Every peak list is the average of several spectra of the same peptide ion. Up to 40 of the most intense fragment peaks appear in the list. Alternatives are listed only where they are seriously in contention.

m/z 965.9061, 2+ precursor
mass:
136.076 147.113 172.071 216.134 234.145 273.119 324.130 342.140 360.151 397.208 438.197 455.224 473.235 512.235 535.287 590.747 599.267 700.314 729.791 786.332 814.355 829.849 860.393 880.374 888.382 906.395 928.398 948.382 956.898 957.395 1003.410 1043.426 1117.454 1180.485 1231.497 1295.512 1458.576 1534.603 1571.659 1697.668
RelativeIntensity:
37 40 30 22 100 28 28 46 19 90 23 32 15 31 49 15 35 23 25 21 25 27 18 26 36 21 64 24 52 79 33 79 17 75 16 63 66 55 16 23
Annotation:
234.145	y2+
397.208	y3+
957.395	precursor-NH3++
1043.426	y9+
1180.485	y10+
1458.576	y12+
928.398	y8+
1295.512	y11+
1534.603	b14+
956.898	precursor-H2O++
342.140	b4-H2O+
147.113	y1+
136.076	Imm-Y
888.382	b8+
599.267	y5+
1003.410	b9+
455.224	b5-H2O+
512.235	y4+
172.071	b2+
273.119	b3+
829.849	y14++
880.374	y15++
814.355	y7+
729.791	y12++
1697.668	b15+
700.314	y6+
216.134	y2-H2O+
786.332	y13++
360.151	b4+
860.393	a8+
1117.454	b10+
1571.659	y13+
1231.497	b11+
473.235	b5+
590.747	y10++
Best match: GNTSLYDHN(+0.98)NNTSDYSK
Posterior probability: 0.95
Also possible: none in contention
Source protein: Protease 7 (ompT, P09169)
Protein positions: 281-297
Taxon: Escherichia coli

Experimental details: The specimen is from Escherichia coli. Fragmented using HCD.